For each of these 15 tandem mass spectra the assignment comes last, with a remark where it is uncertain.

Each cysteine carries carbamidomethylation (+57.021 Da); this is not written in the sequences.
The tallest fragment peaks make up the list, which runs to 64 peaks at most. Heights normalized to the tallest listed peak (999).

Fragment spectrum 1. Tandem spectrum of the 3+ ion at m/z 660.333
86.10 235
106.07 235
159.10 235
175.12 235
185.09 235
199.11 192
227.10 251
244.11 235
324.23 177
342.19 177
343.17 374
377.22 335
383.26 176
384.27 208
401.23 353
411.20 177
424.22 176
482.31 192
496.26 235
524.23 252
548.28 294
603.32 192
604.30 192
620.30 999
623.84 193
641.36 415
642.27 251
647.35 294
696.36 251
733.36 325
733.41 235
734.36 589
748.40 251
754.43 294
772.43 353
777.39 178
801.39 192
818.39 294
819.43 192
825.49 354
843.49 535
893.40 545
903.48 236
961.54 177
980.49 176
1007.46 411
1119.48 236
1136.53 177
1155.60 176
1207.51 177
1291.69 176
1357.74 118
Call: SPLLFTLAENCIDQVMK (confidence 0.90)
Calculated monoisotopic mass: 1977.9904 Da
Intensity explained: 26%
Ions assigned:
m/z 377.22: y3 +VMK
m/z 620.30: y5 +DQ
m/z 1007.46: y8 +NCI
m/z 185.09: b2 +SP
m/z 843.49: b8
m/z 1119.48: y9-17
m/z 641.36: b6-18
m/z 825.49: b8-18
m/z 324.23: internal PLL

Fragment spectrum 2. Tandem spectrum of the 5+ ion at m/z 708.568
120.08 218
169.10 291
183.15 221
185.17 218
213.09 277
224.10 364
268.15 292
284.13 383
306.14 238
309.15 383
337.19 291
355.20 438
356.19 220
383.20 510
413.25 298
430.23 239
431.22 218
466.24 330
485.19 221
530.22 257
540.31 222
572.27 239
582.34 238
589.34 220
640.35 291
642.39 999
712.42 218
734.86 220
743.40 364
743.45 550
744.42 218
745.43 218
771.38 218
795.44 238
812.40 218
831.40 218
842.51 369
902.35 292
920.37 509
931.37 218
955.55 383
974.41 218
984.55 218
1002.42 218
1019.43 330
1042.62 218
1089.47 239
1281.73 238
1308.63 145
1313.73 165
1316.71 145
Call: ASFANEDGQVSPGSLLLAGAIAGMPAASLVTPADVIK (confidence 0.60); or something else (confidence 0.40)
Ions assigned:
m/z 642.39: y6
m/z 842.51: y8 +VT
m/z 1042.62: y10 +SL
m/z 1281.73: y13 +PAA
m/z 920.37: b9
m/z 1019.43: b10 +V
m/z 413.25: y8-17^2+
m/z 902.35: b9-18
m/z 1002.42: b10-17
m/z 1089.47: b11-17
m/z 120.08: immonium F

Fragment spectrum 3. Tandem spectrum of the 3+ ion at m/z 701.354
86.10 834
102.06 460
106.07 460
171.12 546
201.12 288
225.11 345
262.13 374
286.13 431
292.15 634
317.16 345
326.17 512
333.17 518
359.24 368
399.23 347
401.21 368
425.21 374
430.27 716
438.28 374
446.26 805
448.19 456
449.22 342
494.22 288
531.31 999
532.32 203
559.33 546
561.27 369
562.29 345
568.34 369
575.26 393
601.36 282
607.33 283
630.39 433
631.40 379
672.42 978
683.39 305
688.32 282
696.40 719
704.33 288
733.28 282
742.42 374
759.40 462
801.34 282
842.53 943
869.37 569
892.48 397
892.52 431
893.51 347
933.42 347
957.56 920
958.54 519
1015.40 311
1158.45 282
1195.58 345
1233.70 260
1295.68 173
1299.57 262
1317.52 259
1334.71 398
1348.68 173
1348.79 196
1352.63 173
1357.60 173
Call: GLEPDWGNYLDGLLILADK (confidence 0.90)
Calculated monoisotopic mass: 2101.0732 Da
Intensity explained: 20%
Ions assigned:
m/z 333.17: y3 +ADK
m/z 446.26: y4 +L
m/z 672.42: y6 +LI
m/z 842.53: y8 +GL
m/z 957.56: y9 +D
m/z 1233.70: y11 +YL
m/z 869.37: b8
m/z 494.22: b5-18

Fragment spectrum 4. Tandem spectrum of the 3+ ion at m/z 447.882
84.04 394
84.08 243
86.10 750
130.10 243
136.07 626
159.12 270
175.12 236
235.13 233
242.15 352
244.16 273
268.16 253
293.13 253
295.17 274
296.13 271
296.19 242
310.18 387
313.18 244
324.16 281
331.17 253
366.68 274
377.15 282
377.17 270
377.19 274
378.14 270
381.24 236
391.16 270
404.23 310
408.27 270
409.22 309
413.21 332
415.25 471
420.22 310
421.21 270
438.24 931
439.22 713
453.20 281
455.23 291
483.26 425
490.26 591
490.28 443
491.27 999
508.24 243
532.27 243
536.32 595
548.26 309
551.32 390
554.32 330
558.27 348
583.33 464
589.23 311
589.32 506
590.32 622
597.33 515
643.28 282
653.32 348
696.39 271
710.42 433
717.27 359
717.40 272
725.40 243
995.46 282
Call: ASTSDYQVISDR (confidence 0.95)
Calculated monoisotopic mass: 1340.6208 Da
Intensity explained: 19%
Ions assigned:
m/z 175.12: y1 +R
m/z 377.17: y3 +SD
m/z 490.26: y4 +I
m/z 589.32: y5 +V
m/z 295.17: y5^2+
m/z 717.40: y6 +Q
m/z 995.46: y8 +DY
m/z 84.04: immonium Q-17
m/z 86.10: immonium L/I
m/z 136.07: immonium Y

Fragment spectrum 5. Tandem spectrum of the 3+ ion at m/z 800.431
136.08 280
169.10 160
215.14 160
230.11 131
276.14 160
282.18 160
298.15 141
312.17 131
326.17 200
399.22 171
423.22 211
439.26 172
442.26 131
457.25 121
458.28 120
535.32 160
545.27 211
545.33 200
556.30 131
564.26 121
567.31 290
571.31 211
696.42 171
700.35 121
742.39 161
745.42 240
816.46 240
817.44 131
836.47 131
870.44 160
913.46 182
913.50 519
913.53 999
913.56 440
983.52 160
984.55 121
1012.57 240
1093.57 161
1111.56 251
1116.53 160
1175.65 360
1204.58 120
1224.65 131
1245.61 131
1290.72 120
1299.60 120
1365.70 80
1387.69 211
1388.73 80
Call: AGLPVEPATFQLYVPALSALWR (confidence 0.90)
Calculated monoisotopic mass: 2398.3049 Da
Intensity explained: 40%
Ions assigned:
m/z 545.33: y4
m/z 745.42: y6 +LS
m/z 816.46: y7 +A
m/z 913.53: y8 +P
m/z 1175.65: y10 +YV
m/z 567.31: b6
m/z 836.47: b9 +PAT
m/z 983.52: b10 +F
m/z 1111.56: b11 +Q
m/z 1224.65: b12 +L
m/z 457.25: y3-17
m/z 1093.57: b11-18
m/z 282.18: internal PAL
m/z 423.22: internal PVEP
m/z 545.27: internal PATFQ

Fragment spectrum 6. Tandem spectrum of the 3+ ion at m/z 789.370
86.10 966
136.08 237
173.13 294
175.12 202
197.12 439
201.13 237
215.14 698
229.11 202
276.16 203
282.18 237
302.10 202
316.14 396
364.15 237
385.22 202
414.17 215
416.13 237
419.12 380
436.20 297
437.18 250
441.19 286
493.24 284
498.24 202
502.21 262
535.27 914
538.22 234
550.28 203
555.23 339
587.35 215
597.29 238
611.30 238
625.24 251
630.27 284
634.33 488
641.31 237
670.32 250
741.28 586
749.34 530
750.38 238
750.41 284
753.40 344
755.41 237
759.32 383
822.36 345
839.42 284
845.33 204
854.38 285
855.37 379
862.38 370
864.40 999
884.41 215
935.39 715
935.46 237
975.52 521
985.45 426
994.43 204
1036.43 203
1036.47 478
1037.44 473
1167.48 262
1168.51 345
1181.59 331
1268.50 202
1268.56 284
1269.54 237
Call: ELTNDGELILTMTADDVVCTR (confidence 0.90)
Calculated monoisotopic mass: 2365.1141 Da
Intensity explained: 35%
Ions assigned:
m/z 436.20: y3 +CTR
m/z 535.27: y4 +V
m/z 634.33: y5 +V
m/z 864.40: y7 +DD
m/z 1036.47: y9 +TA
m/z 1268.56: y11 +TM
m/z 630.27: b6
m/z 759.32: b7 +E
m/z 441.19: b4-17
m/z 555.23: b5-18
m/z 854.38: b8-18
m/z 855.37: b8-17
m/z 1181.59: b11-18
m/z 215.14: a2
m/z 302.10: internal DGE
m/z 86.10: immonium L/I

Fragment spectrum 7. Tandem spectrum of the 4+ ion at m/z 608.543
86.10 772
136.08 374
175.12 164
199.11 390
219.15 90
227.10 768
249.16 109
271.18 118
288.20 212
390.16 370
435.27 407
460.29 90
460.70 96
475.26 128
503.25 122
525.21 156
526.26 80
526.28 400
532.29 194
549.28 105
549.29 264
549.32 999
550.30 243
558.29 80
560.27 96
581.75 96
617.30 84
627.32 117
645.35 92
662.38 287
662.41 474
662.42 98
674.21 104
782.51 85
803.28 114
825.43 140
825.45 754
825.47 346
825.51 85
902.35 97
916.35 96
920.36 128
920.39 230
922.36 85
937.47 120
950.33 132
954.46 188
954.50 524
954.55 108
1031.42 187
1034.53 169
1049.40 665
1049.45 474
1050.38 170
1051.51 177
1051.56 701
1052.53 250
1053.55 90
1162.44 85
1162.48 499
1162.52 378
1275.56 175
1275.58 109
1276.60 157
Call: VFIM[Oxidation]DNCEELIPEYLNFIR (confidence 0.90)
Calculated monoisotopic mass: 2430.1600 Da
Intensity explained: 49%
Ions assigned:
m/z 175.12: y1 +R
m/z 288.20: y2 +I
m/z 435.27: y3 +F
m/z 549.32: y4 +N
m/z 662.41: y5 +L
m/z 825.45: y6 +Y
m/z 954.50: y7 +E
m/z 1051.56: y8 +P
m/z 526.28: y8^2+
m/z 271.18: y2-17
m/z 532.29: y4-17
m/z 937.47: y7-17
m/z 1034.53: y8-17
m/z 954.46: y15-17^2+
m/z 558.29: b5-64
m/z 219.15: a2
m/z 227.10: internal PE
m/z 503.25: internal IPEY
m/z 617.30: internal PEYLN
m/z 86.10: immonium L/I
m/z 136.08: immonium Y

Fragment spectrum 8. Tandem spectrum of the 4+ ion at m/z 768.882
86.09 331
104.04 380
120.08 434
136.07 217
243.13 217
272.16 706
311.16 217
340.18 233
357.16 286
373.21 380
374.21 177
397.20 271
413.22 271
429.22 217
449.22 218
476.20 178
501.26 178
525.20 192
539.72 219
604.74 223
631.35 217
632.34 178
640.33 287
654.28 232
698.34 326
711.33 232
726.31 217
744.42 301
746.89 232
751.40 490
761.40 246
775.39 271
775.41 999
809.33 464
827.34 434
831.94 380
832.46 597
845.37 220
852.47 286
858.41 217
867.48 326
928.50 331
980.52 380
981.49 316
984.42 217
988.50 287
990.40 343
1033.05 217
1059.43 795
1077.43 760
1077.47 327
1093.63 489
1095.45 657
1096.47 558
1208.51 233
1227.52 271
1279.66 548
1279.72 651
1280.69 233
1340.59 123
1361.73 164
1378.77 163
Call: QPSTQSDTYSMLALGNVWLQTLHQPTR (confidence 0.90)
Calculated monoisotopic mass: 3071.5135 Da
Intensity explained: 33%
Ions assigned:
m/z 373.21: y3 +PTR
m/z 852.47: y7
m/z 980.52: y8 +Q
m/z 1093.63: y9 +L
m/z 1378.77: y11 +VW
m/z 746.89: y12^2+ +N
m/z 775.41: y13^2+ +G
m/z 867.48: y15^2+ +AL
m/z 1033.05: y18^2+ +SML
m/z 845.37: b8
m/z 1095.45: b10 +YS
m/z 311.16: y5-17^2+
m/z 631.35: y10-18^2+
m/z 1361.73: y11-17
m/z 726.31: b7-18
m/z 827.34: b8-18
m/z 990.40: b9-18
m/z 1077.43: b10-18
m/z 1208.51: b11-18

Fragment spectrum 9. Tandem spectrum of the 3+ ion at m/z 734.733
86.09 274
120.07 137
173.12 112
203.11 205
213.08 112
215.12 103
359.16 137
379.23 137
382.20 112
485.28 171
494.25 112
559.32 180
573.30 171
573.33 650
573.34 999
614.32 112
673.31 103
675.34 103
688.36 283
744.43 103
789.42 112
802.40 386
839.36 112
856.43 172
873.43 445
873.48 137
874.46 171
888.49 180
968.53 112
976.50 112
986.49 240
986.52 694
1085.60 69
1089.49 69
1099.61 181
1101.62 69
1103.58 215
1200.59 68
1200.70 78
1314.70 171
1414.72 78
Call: VMQLFGLVNTLLANDPTSLR (confidence 0.90)
Calculated monoisotopic mass: 2201.1878 Da
Intensity explained: 49%
Ions assigned:
m/z 573.34: y5
m/z 688.36: y6 +D
m/z 802.40: y7 +N
m/z 873.43: y8 +A
m/z 986.52: y9 +L
m/z 1099.61: y10 +L
m/z 1314.70: y12 +NT
m/z 789.42: b7
m/z 888.49: b8 +V
m/z 1103.58: b10 +NT
m/z 856.43: y8-17
m/z 968.53: y9-18
m/z 1085.60: b10-18

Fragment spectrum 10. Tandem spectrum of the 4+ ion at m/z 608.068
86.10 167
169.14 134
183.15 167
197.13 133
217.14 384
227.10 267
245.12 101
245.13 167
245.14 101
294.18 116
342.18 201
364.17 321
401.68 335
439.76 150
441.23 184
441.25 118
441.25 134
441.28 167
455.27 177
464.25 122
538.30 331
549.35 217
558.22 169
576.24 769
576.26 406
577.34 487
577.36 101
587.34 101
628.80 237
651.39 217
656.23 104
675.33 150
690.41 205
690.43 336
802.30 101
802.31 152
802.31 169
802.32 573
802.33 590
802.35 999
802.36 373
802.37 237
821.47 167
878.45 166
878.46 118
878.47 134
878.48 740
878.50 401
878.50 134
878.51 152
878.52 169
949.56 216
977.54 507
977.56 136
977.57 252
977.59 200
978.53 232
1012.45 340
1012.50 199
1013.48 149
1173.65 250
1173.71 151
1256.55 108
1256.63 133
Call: AVVHGILMGVPVPFPIPEPDGCK (confidence 0.90)
Calculated monoisotopic mass: 2428.2647 Da
Intensity explained: 36%
Ions assigned:
m/z 364.17: y3 +GCK
m/z 576.24: y5 +PD
m/z 802.35: y7 +PE
m/z 401.68: y7^2+
m/z 628.80: y11^2+
m/z 464.25: b5
m/z 577.34: b6 +I
m/z 690.43: b7 +L
m/z 821.47: b8 +M
m/z 878.50: b9 +G
m/z 977.56: b10 +V
m/z 587.34: b12^2+ +PV
m/z 549.35: a6
m/z 294.18: internal PVP
m/z 342.18: internal PFP
m/z 441.25: internal PVPF
m/z 538.30: internal PVPFP
m/z 651.39: internal PVPFPI
m/z 656.23: internal PEPDGC

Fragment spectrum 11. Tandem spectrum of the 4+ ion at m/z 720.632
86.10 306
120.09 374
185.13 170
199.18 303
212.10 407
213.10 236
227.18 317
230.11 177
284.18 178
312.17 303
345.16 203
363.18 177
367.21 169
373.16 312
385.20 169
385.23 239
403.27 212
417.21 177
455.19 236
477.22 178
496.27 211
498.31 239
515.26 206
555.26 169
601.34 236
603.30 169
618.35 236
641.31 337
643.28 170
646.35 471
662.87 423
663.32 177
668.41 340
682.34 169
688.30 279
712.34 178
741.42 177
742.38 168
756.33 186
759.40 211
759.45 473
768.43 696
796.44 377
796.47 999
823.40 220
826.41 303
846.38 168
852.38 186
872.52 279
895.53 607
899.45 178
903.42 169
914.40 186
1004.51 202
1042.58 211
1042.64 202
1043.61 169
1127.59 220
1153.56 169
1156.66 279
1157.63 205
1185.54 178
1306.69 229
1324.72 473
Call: IIGFGSALLEEVDPNPANFVGAGIIHTK (confidence 0.90)
Calculated monoisotopic mass: 2878.5229 Da
Intensity explained: 43%
Ions assigned:
m/z 385.23: y3 +HTK
m/z 498.31: y4 +I
m/z 668.41: y6 +GI
m/z 796.47: y8 +GA
m/z 895.53: y9 +V
m/z 1156.66: y11 +NF
m/z 1324.72: y13 +PA
m/z 662.87: y13^2+
m/z 768.43: y15^2+ +PN
m/z 1004.51: y19^2+
m/z 646.35: b7
m/z 759.45: b8 +L
m/z 872.52: b9 +L
m/z 367.21: y3-18
m/z 759.40: y15-18^2+
m/z 741.42: b8-18
m/z 199.18: a2
m/z 212.10: internal PN
m/z 86.10: immonium L/I

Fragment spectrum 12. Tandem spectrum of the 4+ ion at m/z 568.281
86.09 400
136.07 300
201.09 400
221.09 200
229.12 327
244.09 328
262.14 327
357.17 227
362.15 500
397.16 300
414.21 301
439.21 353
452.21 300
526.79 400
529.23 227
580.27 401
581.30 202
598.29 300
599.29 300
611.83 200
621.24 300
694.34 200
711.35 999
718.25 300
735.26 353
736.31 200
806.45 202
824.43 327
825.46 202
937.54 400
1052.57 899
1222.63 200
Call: ADGYVDNLAEAVDLLLQHADK (confidence 0.90)
Calculated monoisotopic mass: 2269.1226 Da
Intensity explained: 50%
Ions assigned:
m/z 262.14: y2 +DK
m/z 598.29: y5 +QHA
m/z 937.54: y8 +LLL
m/z 1052.57: y9 +D
m/z 526.79: y9^2+
m/z 611.83: y11^2+ +AV
m/z 825.46: y15^2+
m/z 244.09: b3 +ADG
m/z 621.24: b6 +YVD
m/z 580.27: y5-18
m/z 694.34: y6-17
m/z 806.45: y7-18
m/z 201.09: internal AE
m/z 221.09: internal GY
m/z 229.12: internal DL
m/z 86.09: immonium L/I

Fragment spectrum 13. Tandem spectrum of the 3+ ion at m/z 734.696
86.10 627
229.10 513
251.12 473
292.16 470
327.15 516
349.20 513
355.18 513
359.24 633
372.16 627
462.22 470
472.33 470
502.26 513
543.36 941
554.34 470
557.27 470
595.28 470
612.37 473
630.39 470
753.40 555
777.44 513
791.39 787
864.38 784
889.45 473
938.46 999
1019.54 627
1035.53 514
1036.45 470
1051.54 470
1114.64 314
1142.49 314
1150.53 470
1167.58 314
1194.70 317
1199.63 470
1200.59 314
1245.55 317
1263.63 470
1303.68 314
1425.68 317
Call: GNGPLPLGGSGLM[Oxidation]EEM[Oxidation]SALLAR (confidence 0.60); or something else (confidence 0.40)
Ions assigned:
m/z 359.24: y3 +LAR
m/z 543.36: y5 +AL
m/z 630.39: y6 +S
m/z 777.44: y7 +M[Oxidation]
m/z 1035.53: y9 +EE
m/z 1167.58: b13
m/z 1425.68: b15 +EE
m/z 612.37: y6-18
m/z 889.45: b11-18
m/z 1150.53: b13-17
m/z 86.10: immonium L/I

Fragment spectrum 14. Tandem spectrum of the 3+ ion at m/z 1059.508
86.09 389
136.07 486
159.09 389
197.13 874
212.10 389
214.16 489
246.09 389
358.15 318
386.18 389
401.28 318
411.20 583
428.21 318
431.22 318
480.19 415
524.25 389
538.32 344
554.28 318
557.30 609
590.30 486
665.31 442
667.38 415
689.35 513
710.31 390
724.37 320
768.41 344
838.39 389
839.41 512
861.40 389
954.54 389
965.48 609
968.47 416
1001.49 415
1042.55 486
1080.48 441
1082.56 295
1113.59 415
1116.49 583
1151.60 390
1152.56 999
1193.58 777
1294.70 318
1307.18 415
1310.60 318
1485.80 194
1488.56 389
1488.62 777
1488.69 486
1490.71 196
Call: TVHADLSNYDEDGAWPVLLDEFVEWQK (confidence 0.90)
Calculated monoisotopic mass: 3175.4775 Da
Intensity explained: 29%
Ions assigned:
m/z 590.30: y4
m/z 689.35: y5 +V
m/z 965.48: y7 +EF
m/z 1080.48: y8 +D
m/z 1193.58: y9 +L
m/z 1488.69: y25^2+
m/z 524.25: b5
m/z 724.37: b7 +LS
m/z 838.39: b8 +N
m/z 1116.49: b10 +YD
m/z 1488.62: b14
m/z 86.09: immonium L/I

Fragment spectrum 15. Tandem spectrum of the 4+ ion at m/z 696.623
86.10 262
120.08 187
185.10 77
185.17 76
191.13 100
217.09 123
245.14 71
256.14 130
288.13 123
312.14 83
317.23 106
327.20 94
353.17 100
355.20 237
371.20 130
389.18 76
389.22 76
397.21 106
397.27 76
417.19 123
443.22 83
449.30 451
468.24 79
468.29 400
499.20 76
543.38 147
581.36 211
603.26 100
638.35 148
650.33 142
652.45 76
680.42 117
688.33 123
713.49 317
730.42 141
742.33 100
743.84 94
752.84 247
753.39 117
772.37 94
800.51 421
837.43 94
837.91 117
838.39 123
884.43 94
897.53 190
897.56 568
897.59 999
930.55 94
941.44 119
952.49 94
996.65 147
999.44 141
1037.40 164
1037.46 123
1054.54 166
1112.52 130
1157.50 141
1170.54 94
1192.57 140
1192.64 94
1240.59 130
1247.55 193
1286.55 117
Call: AFSEADMERPLQELGLVPSAVLIVAK (confidence 0.90)
Calculated monoisotopic mass: 2782.4939 Da
Intensity explained: 43%
Ions assigned:
m/z 543.38: y5
m/z 713.49: y7 +AV
m/z 800.51: y8 +S
m/z 897.59: y9 +P
m/z 449.30: y9^2+
m/z 996.65: y10 +V
m/z 1247.55: b11
m/z 688.33: b12^2+ +Q
m/z 752.84: b13^2+ +E
m/z 288.13: b3-18
m/z 743.84: b13-18^2+
m/z 355.20: internal VPSA
m/z 417.19: internal MER
m/z 581.36: internal PSAVLI
m/z 638.35: internal PLQELG
m/z 86.10: immonium L/I
m/z 120.08: immonium F

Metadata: The specimen is from Homo sapiens. One-shot shotgun proteome profiling of a human induced pluripotent stem cell line without prefractionation, using a long monolithic silica C18 capillary column and a long gradient. Measurements were made in triplicate to build a customised protein database. Protease for the digest: trypsin. Analysis was carried out on TripleTOF 5600.